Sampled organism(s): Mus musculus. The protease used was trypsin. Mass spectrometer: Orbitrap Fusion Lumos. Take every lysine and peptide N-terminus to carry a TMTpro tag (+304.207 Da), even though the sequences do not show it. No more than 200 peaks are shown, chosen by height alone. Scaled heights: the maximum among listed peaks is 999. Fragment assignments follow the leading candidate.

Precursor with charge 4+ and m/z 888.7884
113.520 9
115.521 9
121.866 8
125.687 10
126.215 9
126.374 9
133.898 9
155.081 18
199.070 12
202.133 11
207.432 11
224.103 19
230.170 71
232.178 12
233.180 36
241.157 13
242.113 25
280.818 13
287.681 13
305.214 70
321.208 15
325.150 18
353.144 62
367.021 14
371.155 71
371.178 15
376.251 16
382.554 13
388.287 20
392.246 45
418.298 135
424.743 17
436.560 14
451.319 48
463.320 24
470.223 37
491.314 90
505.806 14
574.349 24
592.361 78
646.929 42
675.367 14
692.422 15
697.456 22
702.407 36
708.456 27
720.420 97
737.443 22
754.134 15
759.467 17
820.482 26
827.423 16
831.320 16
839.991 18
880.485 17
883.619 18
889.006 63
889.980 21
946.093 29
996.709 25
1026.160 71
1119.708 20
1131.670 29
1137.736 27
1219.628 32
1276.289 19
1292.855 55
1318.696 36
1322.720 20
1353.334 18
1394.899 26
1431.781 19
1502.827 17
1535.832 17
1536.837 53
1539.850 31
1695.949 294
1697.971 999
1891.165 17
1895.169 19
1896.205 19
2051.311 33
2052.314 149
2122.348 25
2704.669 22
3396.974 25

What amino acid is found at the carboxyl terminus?
Lysine, written K.

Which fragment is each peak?
224.10 int PGS-H2O
242.11 int PGS
305.21 whole tag
371.16 int PGSE
392.25 b1
451.32 y1
463.32 a2
470.22 int PGSEV
491.31 b2
574.35 b3-H2O
592.36 b3
646.93 y6(2+)
692.42 a4
697.46 y7(2+)
702.41 b4-H2O
720.42 b4
759.47 int PQKT
883.62 y2
996.71 y3
1026.16 y10(2+)
1292.86 y6
2051.31 y10
2122.35 y11
2704.67 y17

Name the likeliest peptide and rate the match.
- SVTQQPGSEVIAPQKTPAQLKK [99%]

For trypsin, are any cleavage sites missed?
Number missed: 2, directly after K15 and K21.

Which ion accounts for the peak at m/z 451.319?
The ion observed at m/z 451.319 is y1. It represents the last residue (K), charge 1+.

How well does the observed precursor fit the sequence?
Theoretical m/z 888.7871; mass error +1.5 ppm.

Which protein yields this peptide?
Valine--tRNA ligase (Vars1, Q9Z1Q9), residues 215 to 236.